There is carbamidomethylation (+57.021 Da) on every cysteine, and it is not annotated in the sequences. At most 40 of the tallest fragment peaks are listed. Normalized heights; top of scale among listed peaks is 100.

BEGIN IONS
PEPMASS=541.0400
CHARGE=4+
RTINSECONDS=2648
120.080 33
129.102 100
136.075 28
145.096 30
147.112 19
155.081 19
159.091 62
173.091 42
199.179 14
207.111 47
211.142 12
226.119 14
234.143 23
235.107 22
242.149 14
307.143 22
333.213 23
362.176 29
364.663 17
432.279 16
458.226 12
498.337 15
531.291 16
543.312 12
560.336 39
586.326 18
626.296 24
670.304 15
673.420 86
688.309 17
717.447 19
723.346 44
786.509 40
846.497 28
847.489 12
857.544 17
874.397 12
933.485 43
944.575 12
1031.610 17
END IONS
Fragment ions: y1-H2O at 129.10, immonium W at 159.09, y6 at 723.35, y8 at 933.49, y6^2 at 362.18, immonium Y at 136.08, y5 at 626.30, y2 at 307.14, y1 at 147.11, b6 at 688.31, y9^2 at 531.29, b6-H2O at 670.30, b4 at 458.23, b7 at 874.40
Likeliest peptide: KEEAETWLIKPLPGYVCK - 0.99
Calculated monoisotopic mass: 2160.1289 Da | Precursor error: +0.9 ppm | Share of listed intensity explained: 41% | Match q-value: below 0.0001 | From protein: PIH1 N-terminal domain-containing protein (CELE_F32D8.4, Q19965) | Species: Caenorhabditis elegans

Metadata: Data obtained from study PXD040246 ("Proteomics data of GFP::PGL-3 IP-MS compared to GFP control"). The material is from Caenorhabditis elegans. Conditions of this sample: material: embryos; treatment: heat stress (26 °C); extract: GFP-Trap immunoprecipitation. Proteins were cut into peptides with trypsin. The measurements used Orbitrap Exploris 480 as the mass spectrometer and HCD for fragmentation.